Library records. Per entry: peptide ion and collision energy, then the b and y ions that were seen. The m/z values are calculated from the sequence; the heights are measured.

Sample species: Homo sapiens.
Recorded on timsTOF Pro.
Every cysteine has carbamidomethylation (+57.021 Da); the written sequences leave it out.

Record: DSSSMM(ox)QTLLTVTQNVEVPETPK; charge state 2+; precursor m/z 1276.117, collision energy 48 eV
- 244.166, 36% [y2]
- 345.213, 35% [y3]
- 571.309, 100% [y5]
- 655.206, 52% [b6]
- 670.377, 39% [y6]
- 783.265, 18% [b7]
- 799.420, 25% [y7]
- 884.312, 43% [b8]
- 997.396, 16% [b9]
- 1012.531, 33% [y9]
- 1110.481, 15% [b10]
- 1140.589, 18% [y10]
- 1241.637, 36% [y11]
- 1310.597, 26% [b12]
- 1441.753, 8% [y13]

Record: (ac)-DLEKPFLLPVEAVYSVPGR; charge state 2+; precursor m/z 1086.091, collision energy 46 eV
- 329.193, 66% [y3]
- 400.171, 89% [b3]
- 515.294, 62% [y5]
- 528.266, 78% [b4]
- 777.425, 14% [y7]
- 885.472, 16% [b7]
- 998.556, 100% [b8]
- 1076.573, 69% [y10]
- 1173.626, 74% [y11]
- 1286.710, 37% [y12]
- 1546.863, 47% [y14]

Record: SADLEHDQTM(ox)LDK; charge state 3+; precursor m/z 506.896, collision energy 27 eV
- 262.140, 15% [y2]
- 274.103, 37% [b3]
- 312.157, 58% [y5^2]
- 375.224, 34% [y3]
- 499.215, 67% [b9^2]
- 502.229, 66% [y8^2]
- 522.259, 34% [y4]
- 566.751, 21% [y9^2]
- 623.293, 69% [y10^2]
- 623.307, 42% [y5]
- 653.289, 29% [b6]
- 680.806, 100% [y11^2]
- 716.325, 65% [y12^2]
- 751.365, 7% [y6]
- 1003.451, 38% [y8]

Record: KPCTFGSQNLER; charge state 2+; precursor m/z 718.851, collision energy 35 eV
- 226.155, 55% [b2]
- 304.162, 58% [y2]
- 417.246, 12% [y3]
- 487.233, 33% [b4]
- 531.289, 11% [y4]
- 634.302, 45% [b5]
- 659.347, 91% [y5]
- 746.379, 29% [y6]
- 803.401, 100% [y7]
- 950.469, 38% [y8]
- 1051.517, 58% [y9]
- 1133.541, 33% [b10]
- 1211.547, 17% [y10]
- 1308.600, 35% [y11]

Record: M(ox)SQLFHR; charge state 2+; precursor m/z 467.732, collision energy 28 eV
- 312.178, 100% [y2]
- 363.133, 13% [b3]
- 459.246, 12% [y3]
- 476.217, 10% [b4]
- 572.330, 14% [y4]
- 623.286, 6% [b5]
- 700.389, 9% [y5]
- 760.345, 5% [b6]
- 787.421, 12% [y6]

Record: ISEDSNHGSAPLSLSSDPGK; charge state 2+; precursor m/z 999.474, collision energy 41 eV
- 301.187, 100% [y3]
- 445.193, 30% [b4]
- 590.278, 52% [y6]
- 703.362, 20% [y7]
- 783.327, 41% [b7]
- 998.417, 87% [b10]
- 1000.531, 19% [y10]
- 1071.568, 9% [y11]
- 1215.622, 33% [y13]
- 1697.761, 21% [b17]